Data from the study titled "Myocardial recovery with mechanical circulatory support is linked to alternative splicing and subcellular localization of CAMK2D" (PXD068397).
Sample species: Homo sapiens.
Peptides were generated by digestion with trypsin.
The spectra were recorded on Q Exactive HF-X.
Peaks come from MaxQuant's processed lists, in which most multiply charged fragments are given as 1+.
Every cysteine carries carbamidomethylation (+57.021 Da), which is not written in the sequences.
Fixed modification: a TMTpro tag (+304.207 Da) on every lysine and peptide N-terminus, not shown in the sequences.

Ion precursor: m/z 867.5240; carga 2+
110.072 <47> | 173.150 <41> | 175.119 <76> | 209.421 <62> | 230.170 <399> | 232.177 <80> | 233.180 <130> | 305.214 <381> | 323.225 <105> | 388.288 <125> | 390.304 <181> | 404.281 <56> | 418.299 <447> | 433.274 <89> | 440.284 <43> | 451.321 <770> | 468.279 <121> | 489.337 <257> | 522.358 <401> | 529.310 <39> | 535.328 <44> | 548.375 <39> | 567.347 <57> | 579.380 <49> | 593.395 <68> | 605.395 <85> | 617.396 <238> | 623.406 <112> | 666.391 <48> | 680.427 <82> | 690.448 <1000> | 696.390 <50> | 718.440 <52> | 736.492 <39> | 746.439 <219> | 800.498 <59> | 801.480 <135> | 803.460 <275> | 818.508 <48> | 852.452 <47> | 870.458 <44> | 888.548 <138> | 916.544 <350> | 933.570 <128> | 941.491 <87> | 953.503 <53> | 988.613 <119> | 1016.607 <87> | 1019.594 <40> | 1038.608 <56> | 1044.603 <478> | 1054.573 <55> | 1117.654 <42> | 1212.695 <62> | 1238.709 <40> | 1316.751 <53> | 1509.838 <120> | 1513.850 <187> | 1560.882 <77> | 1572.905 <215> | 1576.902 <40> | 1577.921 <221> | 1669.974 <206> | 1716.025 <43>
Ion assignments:
| m/z | ion |
|---|---|
| 451.321 | y1 |
| 522.358 | y2 |
| 593.395 | y3 |
| 690.448 | y4 |
| 818.508 | y5 |
| 988.613 | y7 |
| 1117.654 | y8 |
| 1316.751 | y10 |
| 418.299 | b1 |
| 489.337 | b2 |
| 617.396 | b3 |
| 746.439 | b4 |
| 803.460 | b5 |
| 916.544 | b6 |
| 1044.603 | b7 |
| 1212.695 | b9 |
| 801.480 | y5-NH3 |
| 390.304 | a1 |
| 718.440 | a4 |
| 888.548 | a6 |
| 1016.607 | a7 |
| 305.214 | whole tag |
Candidate peptides:
- LAQEGLQPAAK | 99%
Mods: only the fixed ones
Formula: C65[13C]14H134N16[15N]4O22
Protein match: Nesprin-3 (SYNE3, Q6ZMZ3)
Residues: 354-364
Protein's organism: Homo sapiens
Neutral mass: 1733.033 Da